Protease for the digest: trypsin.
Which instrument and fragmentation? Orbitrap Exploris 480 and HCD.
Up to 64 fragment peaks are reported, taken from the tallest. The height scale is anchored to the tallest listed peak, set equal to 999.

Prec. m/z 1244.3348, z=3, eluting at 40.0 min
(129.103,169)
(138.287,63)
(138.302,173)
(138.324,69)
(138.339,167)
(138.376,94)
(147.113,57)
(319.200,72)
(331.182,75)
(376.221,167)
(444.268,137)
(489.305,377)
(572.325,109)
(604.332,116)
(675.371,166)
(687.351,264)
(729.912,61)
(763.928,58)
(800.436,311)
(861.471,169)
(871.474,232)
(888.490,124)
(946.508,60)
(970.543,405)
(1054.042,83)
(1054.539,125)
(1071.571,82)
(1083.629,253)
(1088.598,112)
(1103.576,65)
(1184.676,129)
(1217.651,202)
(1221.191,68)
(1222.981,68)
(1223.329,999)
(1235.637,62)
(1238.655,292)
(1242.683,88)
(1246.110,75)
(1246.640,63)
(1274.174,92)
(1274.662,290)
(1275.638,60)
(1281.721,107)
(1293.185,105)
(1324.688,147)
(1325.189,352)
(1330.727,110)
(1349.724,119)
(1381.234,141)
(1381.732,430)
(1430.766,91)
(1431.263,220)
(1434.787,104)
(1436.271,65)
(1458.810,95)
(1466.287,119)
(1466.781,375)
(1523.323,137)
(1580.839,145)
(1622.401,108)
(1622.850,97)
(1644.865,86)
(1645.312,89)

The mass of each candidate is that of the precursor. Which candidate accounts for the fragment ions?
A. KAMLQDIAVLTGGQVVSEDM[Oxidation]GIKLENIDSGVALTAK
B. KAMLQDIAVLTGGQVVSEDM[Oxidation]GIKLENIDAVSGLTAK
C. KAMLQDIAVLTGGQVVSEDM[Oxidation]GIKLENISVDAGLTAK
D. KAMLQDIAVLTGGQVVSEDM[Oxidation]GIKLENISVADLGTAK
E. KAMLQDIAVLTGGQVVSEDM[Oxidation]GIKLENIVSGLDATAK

Answer: D

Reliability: high, 99%
Peak identities: y1 at 147.113, y3 at 319.200, y4 at 376.221, y5 at 489.305, y6 at 604.332, y7 at 675.371, y9 at 861.471, y11 at 1088.598, y12 at 1217.651, y13 at 1330.727, y14 at 1458.810, y14++ at 729.912, y17++ at 888.490, y20++ at 1054.042, y21++ at 1103.576, y25++ at 1274.174, y26++ at 1324.688, y27++ at 1381.234, y28++ at 1430.766, y29++ at 1466.287, b3 at 331.182, b4 at 444.268, b5 at 572.325, b6 at 687.351, b7 at 800.436, b8 at 871.474, b9 at 970.543, b10 at 1083.629, b11 at 1184.676, y1-H2O at 129.103, y11-NH3 at 1071.571, prec-NH3+++ at 1238.655, y20++ isotope at 1054.539, y26++ isotope at 1325.189, y27++ isotope at 1381.732, y28++ isotope at 1431.263, y29++ isotope at 1466.781